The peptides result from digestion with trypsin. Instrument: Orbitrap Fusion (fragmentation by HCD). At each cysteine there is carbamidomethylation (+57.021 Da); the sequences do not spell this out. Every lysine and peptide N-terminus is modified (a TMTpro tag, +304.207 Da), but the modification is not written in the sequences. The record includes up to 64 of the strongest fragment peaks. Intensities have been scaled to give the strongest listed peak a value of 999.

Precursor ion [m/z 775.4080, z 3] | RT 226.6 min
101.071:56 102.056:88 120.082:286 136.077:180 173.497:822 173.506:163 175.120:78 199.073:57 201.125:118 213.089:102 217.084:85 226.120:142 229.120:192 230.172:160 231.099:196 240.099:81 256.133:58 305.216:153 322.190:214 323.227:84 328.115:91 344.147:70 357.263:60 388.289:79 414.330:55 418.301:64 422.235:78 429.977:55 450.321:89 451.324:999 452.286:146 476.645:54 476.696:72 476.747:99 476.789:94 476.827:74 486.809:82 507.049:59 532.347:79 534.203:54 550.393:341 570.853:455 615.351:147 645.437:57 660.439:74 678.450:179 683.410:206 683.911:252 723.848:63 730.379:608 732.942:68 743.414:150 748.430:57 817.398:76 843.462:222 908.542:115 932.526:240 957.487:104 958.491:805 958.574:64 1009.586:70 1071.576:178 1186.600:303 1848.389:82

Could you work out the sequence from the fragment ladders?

The uncharged mass of the precursor at m/z 775.4080 (3+) is 2323.202 Da.

y series from the C-terminal end, starting value H2O + H+ (19.018):
y1 451.324: +432.306 = K(+304.21)
y2 550.393: +99.069 = V
y3 678.450: +128.057 = Q
y5 908.542: +230.092 = a gap that could be E + T, or M + V
From: last y ion; to: whole peptide (MH+); difference: 1415.67 = a stretch of undetermined residues

Stepping through the b ions from the N-terminus, beginning from a proton (1.007):
b1 452.286: +451.279 = F with the terminal +304.21
b2 615.351: +163.065 = Y
b3 730.379: +115.028 = D
b4 843.462: +113.083 = L/I
b5 958.491: +115.029 = D
b6 1071.576: +113.085 = L/I
b7 1186.600: +115.024 = D

From b 1186.600, y 908.542 and the neutral mass: 230.07 = a gap that could be E + T

So far the sequence reads FYDLDLD[230.07 Da][230.092 Da]QVK, with masses in place of the unread parts. Mass does not tell L from I, so L stands for either.

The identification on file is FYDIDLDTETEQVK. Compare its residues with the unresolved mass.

TE accounts for the 230.07 gap (calc. 230.090).
TE accounts for the 230.092 gap (calc. 230.090).
Its calculated mass is 2323.208 Da, and the precursor gives 2323.202.

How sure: 99%
Fragment annotation:
Q immonium: 101.071
E immonium: 102.056
F immonium: 120.082
Y immonium: 136.077
int(DT-18): 199.073
int(DI-28): 201.125
int(TE-18): 213.089
int(DT): 217.084
int(DI): 229.120
int(TE): 231.099
intact tag: 305.216
int(DID): 344.147
y1: 451.324
b1: 452.286
y2: 550.393
b2: 615.351
y3-18: 660.439
y3: 678.450
b3: 730.379
b4: 843.462
y5: 908.542
b5: 958.491
b6: 1071.576
b7: 1186.600